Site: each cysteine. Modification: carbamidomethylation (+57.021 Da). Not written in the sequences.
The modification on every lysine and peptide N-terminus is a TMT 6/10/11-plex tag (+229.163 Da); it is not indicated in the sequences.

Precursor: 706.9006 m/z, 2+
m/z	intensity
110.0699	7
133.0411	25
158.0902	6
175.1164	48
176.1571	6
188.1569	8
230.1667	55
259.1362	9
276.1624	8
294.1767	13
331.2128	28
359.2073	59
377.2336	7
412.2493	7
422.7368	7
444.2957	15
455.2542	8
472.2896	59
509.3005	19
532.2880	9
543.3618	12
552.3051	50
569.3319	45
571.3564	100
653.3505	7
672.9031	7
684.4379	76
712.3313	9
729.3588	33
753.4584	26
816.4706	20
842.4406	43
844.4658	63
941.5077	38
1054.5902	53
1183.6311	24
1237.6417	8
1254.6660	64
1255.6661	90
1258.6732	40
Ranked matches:
#1 ELVICPPVTR (very high, 99%)
PTMs: only the fixed ones; Molecular formula: C60[13C]4H110N15[15N]O17S; Theoretical neutral mass: 1411.8060 Da; Error: -13.7 ppm; Explained intensity: 72%; Cleavages seen: 7 of 9; From protein: WD repeat-containing protein 7 (Wdr7, Q920I9); Protein positions: 322-331; Observed mass: 1411.787 Da
Ions assigned:
* 133.0411 = immonium C(cam)
* 158.0902 = y1-NH3
* 175.1164 = y1
* 230.1667 = tag ion
* 259.1362 = y2-NH3
* 276.1624 = y2
* 294.1767 = PPV internal
* 331.2128 = a1
* 359.2073 = b1
* 444.2957 = a2
* 455.2542 = y4-NH3
* 472.2896 = b2
* 543.3618 = a3
* 552.3051 = y5-NH3
* 569.3319 = y5
* 571.3564 = b3
* 684.4379 = b4
* 712.3313 = y6-NH3
* 729.3588 = y6
* 816.4706 = a5
* 842.4406 = y7
* 844.4658 = b5
* 941.5077 = y8
* 1054.5902 = y9

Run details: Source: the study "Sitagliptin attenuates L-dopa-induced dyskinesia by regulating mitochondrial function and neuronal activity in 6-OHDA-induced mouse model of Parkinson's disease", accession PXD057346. The sample was sourced from Mus musculus. Sample conditions: run type: fraction series; material: striatum; mixed conditions: vehicle + L-dopa and sitagliptin + L-dopa; fraction: fraction 01. The sample was digested using trypsin. The fragmentation method was HCD, and the measurements were made on Orbitrap Exploris 240.